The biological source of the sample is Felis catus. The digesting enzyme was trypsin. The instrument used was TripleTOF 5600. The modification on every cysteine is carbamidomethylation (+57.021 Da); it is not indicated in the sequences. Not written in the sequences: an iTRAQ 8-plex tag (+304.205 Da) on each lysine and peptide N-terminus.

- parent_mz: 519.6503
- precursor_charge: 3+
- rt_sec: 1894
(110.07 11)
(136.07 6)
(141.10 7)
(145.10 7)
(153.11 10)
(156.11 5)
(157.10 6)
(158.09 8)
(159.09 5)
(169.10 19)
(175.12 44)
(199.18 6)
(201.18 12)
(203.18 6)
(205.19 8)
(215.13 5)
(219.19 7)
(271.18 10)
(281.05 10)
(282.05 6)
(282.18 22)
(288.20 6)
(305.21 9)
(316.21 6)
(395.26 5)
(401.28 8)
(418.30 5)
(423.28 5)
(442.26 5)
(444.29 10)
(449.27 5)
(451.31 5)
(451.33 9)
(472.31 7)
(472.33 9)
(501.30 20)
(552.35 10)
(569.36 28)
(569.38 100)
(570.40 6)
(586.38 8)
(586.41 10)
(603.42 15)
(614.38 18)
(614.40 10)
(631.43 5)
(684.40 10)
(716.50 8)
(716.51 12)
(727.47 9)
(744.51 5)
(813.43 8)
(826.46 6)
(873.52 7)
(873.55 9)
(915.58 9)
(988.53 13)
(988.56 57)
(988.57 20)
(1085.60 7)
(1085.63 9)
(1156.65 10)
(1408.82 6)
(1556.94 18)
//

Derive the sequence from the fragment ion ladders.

The precursor ion (m/z 519.6503, charge 3+) has a neutral mass of 1555.929 Da.

The y-ion series, read from the C-terminus, with a start of 19.018 (water plus a proton):
y1 175.12: +156.10 = R
y2 288.20: +113.08 = L/I
y3 401.28: +113.08 = L/I
y4 472.33: +71.05 = A
y5 569.38: +97.05 = P
y6 684.40: +115.02 = D
y7 813.43: +129.03 = E
Gap between the last y ion and the whole peptide (MH+): 743.51 = residues left unassigned

b series | from N-terminus | start H+ (1.007):
b ion 744.51: +743.50 = residues left unassigned
b ion 873.55: +129.04 = E
b ion 988.57: +115.02 = D
b ion 1085.63: +97.06 = P
b ion 1156.65: +71.02 = A
From the last b ion to the whole peptide (MH+, less water): 382.28 = residues left unassigned

Result: [gap 743.50]EDPALLR, incomplete where a mass is shown. L stands for leucine or isoleucine, which have the same mass.

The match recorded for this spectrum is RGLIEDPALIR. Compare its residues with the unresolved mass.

743.50 Da is [iTRAQ8plex]-RGLI, whose residues add up to 743.496.
Whole peptide: calculated 1555.935 Da, measured 1555.929.

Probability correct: 0.99
Fragment ions: 175.12 y1, 288.20 y2, 401.28 y3, 472.33 y4, 569.38 y5, 684.40 y6, 813.43 y7, 316.21 b3²⁺, 744.51 b4, 873.55 b5, 988.57 b6, 1085.63 b7, 1156.65 b8, 158.09 y1-NH3, 271.18 y2-NH3, 552.35 y5-NH3, 501.30 b2-NH3, 614.38 b3-NH3, 727.47 b4-NH3, 603.42 a3, 716.51 a4, 1556.94 precursor, 169.10 int(PA), 282.18 int(PAL)